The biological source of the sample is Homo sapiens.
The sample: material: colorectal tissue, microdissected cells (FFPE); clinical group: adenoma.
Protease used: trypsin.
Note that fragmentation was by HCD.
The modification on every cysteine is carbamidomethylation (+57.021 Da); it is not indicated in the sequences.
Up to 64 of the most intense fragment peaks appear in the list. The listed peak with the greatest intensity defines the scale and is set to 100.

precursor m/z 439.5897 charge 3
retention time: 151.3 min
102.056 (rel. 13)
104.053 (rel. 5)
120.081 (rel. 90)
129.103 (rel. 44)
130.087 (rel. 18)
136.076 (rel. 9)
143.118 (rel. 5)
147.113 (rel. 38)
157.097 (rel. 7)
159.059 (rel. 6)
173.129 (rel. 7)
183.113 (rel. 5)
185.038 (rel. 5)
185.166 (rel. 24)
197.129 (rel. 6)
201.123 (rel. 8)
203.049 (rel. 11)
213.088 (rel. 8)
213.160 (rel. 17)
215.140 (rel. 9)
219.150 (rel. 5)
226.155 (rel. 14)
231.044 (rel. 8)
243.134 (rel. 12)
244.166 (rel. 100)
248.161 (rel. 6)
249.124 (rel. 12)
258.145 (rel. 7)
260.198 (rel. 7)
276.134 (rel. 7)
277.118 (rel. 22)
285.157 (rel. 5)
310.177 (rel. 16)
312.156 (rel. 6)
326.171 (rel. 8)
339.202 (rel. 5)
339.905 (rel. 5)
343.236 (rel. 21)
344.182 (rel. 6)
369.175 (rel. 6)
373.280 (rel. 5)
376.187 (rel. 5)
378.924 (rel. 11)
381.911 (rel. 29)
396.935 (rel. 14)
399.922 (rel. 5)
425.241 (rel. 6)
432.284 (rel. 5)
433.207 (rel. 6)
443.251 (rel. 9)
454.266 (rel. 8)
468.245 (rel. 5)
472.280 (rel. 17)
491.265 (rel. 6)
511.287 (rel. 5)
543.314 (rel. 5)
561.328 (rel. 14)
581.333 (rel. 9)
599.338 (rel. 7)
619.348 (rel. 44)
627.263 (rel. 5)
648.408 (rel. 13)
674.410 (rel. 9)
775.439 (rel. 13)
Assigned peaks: y1 = 147.113, y2 = 244.166, y3 = 343.236, y4 = 472.280, y5 = 619.348, y5++ = 310.177, y7 = 775.439, b2 = 213.160, b4 = 443.251, b6 = 599.338, y1-H2O = 129.103, y1-NH3 = 130.087, y2-H2O = 226.155, y4-H2O = 454.266, b4-H2O = 425.241, b6-H2O = 581.333, a2 = 185.166, VG internal = 157.097, TV-CO internal = 173.129, TV-H2O internal = 183.113, VP internal = 197.129, TV internal = 201.123, LE-CO internal = 215.140, LE internal = 243.134, FE-CO internal = 249.124, TVG internal = 258.145, FE internal = 277.118, EVP internal = 326.171, LET internal = 344.182, VFE internal = 376.187, GVFE internal = 433.207, E immonium = 102.056, F immonium = 120.081
Proposed peptide: VLETVGVFEVPK
Estimated probability: 99%
Molecular formula: C62H101N13O18
Calculated mass: 1315.7388 Da
Precursor mass error: +6.5 ppm
Share of listed intensity explained: 72%
Organism: Homo sapiens
Observed mass: 1315.747 Da